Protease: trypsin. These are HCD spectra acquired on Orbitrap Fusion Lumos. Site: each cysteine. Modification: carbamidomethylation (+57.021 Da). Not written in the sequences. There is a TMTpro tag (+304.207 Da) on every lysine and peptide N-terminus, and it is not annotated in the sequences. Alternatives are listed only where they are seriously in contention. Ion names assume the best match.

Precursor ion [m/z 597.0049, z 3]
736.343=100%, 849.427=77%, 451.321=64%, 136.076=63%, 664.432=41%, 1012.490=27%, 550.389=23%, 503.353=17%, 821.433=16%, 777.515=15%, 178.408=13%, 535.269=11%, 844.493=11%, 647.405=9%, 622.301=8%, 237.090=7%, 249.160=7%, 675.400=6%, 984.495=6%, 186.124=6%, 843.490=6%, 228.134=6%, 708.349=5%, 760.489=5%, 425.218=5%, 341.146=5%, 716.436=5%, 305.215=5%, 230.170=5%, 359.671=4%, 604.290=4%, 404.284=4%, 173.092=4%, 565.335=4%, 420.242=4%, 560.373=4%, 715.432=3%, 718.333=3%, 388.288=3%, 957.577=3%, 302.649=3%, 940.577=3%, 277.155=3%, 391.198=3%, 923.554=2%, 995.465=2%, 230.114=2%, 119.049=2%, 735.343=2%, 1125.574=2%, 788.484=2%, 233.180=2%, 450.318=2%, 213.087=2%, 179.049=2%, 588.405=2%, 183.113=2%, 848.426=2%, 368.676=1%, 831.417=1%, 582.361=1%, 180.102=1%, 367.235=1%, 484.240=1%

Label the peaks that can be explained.
y1 (451.321), y2 (550.389), y3 (664.432), y4 (777.515), y5 (940.577), b1 (420.242), b2 (535.269), b3 (622.301), b4 (736.343), b5 (849.427), b6 (1012.490), b7 (1125.574), y3-17 (647.405), y4-17 (760.489), y5-17 (923.554), b3-18 (604.290), b4-18 (718.333), b5-18 (831.417), b6-17 (995.465), a4 (708.349), a5 (821.433), a6 (984.495), internal NL (228.134), internal LY-28 (249.160), internal LY (277.155), internal NLY (391.198), imm(Y) (136.076), cleaved tag (305.215)

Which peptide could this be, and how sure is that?
DDSNLYINVK, probability 99%

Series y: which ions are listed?
y1, y2, y3, y4 and y5.

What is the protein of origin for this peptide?
C-1-tetrahydrofolate synthase, cytoplasmic (MTHFD1, P11586), residues 47 to 56.

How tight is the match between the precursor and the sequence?
+0.8 ppm, based on a calculated m/z of 597.0044.